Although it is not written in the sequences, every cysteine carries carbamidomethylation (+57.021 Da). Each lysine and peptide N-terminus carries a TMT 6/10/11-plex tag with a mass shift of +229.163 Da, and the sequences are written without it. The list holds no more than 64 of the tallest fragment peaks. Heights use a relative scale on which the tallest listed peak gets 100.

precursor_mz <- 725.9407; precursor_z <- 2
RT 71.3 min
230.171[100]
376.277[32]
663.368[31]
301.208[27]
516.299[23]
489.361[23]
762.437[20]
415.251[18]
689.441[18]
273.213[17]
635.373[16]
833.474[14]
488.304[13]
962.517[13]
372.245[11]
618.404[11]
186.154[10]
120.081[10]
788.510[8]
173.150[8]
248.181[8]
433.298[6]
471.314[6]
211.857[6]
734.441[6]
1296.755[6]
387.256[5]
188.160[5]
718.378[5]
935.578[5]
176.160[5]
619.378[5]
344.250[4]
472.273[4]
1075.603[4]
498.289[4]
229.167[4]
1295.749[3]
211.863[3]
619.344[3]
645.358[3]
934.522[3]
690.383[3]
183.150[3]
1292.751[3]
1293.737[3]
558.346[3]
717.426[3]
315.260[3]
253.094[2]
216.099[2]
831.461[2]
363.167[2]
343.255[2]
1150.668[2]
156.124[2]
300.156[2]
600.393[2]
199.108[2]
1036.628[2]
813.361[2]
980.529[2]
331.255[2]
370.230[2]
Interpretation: ANTFVAELK
Confidence: near certain
Monoisotopic mass: 1449.8597 Da
Precursor mass error: +4.9 ppm
Protein match: Malate dehydrogenase, mitochondrial (Mdh2, P08249)
Residues: 177-185
Species: Mus musculus
Measured neutral mass: 1449.867 Da
Order taken from the database: none
Fragment ions:
* 120.08 = imm(F)
* 216.10 = internal NT
* 230.17 = tag ion
* 273.21 = a1+
* 300.16 = internal VAE
* 301.21 = b1+
* 363.17 = internal NTF
* 376.28 = y1+
* 387.26 = a2+
* 415.25 = b2+
* 488.30 = a3+
* 489.36 = y2+
* 498.29 = b3-H2O+
* 516.30 = b3+
* 600.39 = y3-H2O+
* 618.40 = y3+
* 635.37 = a4+
* 645.36 = b4-H2O+
* 663.37 = b4+
* 689.44 = y4+
* 717.43 = precursor-NH3++
* 734.44 = a5+
* 762.44 = b5+
* 788.51 = y5+
* 833.47 = b6+
* 934.52 = a7+
* 935.58 = y6+
* 962.52 = b7+
* 1036.63 = y7+
* 1075.60 = b8+
* 1150.67 = y8+
Probably mixed in: AAVSCLWGK [z=2] - b2+ 372.25, y2+ 433.30, b3+ 471.31, b4+ 558.35, y3+ 619.38, b5+ 718.38, b6+ 831.46

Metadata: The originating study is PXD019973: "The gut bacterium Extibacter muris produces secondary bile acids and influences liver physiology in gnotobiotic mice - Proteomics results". Species of origin: Mus musculus. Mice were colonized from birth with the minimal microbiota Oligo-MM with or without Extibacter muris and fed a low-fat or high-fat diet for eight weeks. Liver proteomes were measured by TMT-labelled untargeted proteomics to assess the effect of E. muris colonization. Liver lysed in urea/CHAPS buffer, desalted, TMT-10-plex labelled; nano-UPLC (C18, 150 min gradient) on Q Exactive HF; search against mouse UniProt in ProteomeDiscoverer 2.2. Experimental condition: material: liver. Digestion of the proteins employed trypsin. The mass spectrometer was Q Exactive HF.